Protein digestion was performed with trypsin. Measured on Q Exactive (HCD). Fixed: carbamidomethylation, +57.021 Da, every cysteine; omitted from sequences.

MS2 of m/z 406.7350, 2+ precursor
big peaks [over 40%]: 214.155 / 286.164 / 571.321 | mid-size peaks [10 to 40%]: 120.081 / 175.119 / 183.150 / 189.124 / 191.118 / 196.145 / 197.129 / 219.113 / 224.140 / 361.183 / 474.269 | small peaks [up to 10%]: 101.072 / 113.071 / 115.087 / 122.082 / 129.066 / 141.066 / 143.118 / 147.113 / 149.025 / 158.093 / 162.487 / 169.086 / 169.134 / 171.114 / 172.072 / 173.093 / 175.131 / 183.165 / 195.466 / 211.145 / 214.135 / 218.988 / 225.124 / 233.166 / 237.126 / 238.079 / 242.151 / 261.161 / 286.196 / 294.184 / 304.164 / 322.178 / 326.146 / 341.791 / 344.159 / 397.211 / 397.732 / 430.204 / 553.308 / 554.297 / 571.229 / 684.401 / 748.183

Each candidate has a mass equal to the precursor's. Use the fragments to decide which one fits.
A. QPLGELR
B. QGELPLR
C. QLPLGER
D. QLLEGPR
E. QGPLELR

C; QLPLGER. The b and y ions that match come to 4 for A, 2 for B, 8 for C, 5 for D and 2 for E.

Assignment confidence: very high
Interpreted peaks: {"101.072": "a(1)", "143.118": "internal LG-CO", "158.093": "y(1)-NH3", "171.114": "internal LG", "175.119": "y(1)", "183.150": "internal LP-CO", "211.145": "internal LP", "214.155": "a(2)", "224.140": "b(2)-H2O", "225.124": "b(2)-NH3", "242.151": "b(2)", "286.164": "y(5)^2", "304.164": "y(2)", "322.178": "b(3)-NH3", "344.159": "y(3)-NH3", "361.183": "y(3)", "397.211": "internal PLGE", "397.732": "precursor-H2O^2", "474.269": "y(4)", "553.308": "y(5)-H2O", "554.297": "y(5)-NH3", "571.321": "y(5)", "684.401": "y(6)"}